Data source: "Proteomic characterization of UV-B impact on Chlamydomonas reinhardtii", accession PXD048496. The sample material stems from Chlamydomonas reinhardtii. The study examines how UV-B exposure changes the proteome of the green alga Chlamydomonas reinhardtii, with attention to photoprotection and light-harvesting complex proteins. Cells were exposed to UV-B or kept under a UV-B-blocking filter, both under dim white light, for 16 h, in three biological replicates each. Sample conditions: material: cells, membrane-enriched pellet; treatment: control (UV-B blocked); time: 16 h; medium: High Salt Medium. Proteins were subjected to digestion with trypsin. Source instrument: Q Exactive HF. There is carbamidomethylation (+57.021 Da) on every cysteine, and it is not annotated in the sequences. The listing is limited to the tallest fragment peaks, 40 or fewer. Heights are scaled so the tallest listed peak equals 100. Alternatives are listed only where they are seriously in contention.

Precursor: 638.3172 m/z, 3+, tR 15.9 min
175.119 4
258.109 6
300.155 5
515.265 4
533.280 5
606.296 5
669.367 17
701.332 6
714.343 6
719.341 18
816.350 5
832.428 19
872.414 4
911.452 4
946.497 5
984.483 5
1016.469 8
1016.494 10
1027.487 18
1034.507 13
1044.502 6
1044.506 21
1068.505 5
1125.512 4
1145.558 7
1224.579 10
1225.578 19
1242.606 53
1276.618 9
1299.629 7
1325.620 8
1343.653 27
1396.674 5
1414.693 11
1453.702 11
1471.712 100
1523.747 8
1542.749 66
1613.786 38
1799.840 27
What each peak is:
* 175.119 = y1
* 258.109 = internal-GEA
* 300.155 = b3
* 515.265 = y4-H2O
* 533.280 = y4
* 701.332 = y6-H2O
* 719.341 = y6
* 1027.487 = y9-NH3
* 1044.506 = y9
* 1145.558 = y10
* 1225.578 = y11-NH3
* 1242.606 = y11
* 1343.653 = y12
* 1396.674 = y13-H2O
* 1414.693 = y13
* 1453.702 = y14-H2O
* 1471.712 = y14
* 1542.749 = y15
* 1613.786 = y16
* 1799.840 = y18
What it could be: {"LGEAAGATPTPLDADSRDR": "99%"}
Mods: none | Calculated mass: 1911.9286 Da | Mass error: +0.6 ppm | Cleavages seen: 12 of 18 | Observed mass: 1911.930 Da | Residues whose order the peaks leave open: G2-E3, P11-D13, A14-D15, S16-D18